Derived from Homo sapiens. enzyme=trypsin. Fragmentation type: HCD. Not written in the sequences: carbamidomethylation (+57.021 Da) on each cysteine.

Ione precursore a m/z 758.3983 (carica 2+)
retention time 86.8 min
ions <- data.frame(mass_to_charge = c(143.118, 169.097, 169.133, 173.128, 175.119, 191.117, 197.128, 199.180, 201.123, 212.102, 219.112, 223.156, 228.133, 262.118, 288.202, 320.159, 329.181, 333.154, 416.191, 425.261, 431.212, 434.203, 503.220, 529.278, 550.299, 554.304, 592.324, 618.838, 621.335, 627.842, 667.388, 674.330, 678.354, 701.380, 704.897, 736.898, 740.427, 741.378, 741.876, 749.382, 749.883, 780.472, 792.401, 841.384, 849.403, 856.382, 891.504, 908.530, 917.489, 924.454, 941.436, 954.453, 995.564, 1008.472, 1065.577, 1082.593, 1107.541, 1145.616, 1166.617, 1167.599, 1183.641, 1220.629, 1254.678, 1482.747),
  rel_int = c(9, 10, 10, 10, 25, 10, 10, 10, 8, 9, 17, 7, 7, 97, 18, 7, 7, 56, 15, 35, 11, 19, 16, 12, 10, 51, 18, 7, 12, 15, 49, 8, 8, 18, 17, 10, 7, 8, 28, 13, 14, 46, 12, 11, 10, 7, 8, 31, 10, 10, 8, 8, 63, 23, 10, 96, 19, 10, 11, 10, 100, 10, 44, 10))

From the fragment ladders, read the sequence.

Precursor m/z = 758.3983, charge = 2+, neutral mass = 1514.782 Da.

y ladder as read from the C-terminus, with water plus a proton (19.018) as the base:
y1 175.119: +156.101 = R
y2 288.202: +113.083 = L/I
y3 425.261: +137.059 = H
y4 554.304: +129.043 = E
y5 667.388: +113.084 = L/I
y6 780.472: +113.084 = L/I
y7 908.530: +128.058 = Q
y8 995.564: +87.034 = S
y9 1082.593: +87.029 = S
y10 1183.641: +101.048 = T
y11 1254.678: +71.037 = A
Delta mass, final y ion to intact peptide (MH+): 261.11 = tentatively F + N, order unknown

Reading the b ions from the N-terminus, with a proton (1.007) as the start:
b2 262.118: +261.111 = tentatively F + N, order unknown
b3 333.154: +71.036 = A
b4 434.203: +101.049 = T
b? 849.403: +415.200 = a gap, not read here

Together the steps give [261.111 Da]ATSSQLLEHLR, with each open stretch written as its mass. L stands for leucine or isoleucine, which have the same mass.

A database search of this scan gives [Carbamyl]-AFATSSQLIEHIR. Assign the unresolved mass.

Gap 261.111 -> [Carbamyl]-AF (261.111)
Its calculated mass is 1514.784 Da, and the precursor gives 1514.782.

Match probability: 0.99
Peaks accounted for:
1183.641: y10+
262.118: b2+
1082.593: y9+
995.564: y8+
333.154: b3+
554.304: y4+
667.388: y5+
780.472: y6+
1254.678: y11+
425.261: y3+
908.530: y7+
175.119: y1+
434.203: b4+
701.380: y12++
592.324: y10++
288.202: y2+
219.112: int FA
503.220: b5-H2O+
627.842: y11++
416.191: b4-H2O+
749.883: parent-NH3++
1166.617: y10-NH3+
191.117: int FA-CO
849.403: b8+
1065.577: y9-NH3+
891.504: y7-NH3+
320.159: int FAT
618.838: y11-H2O++
329.181: int SQL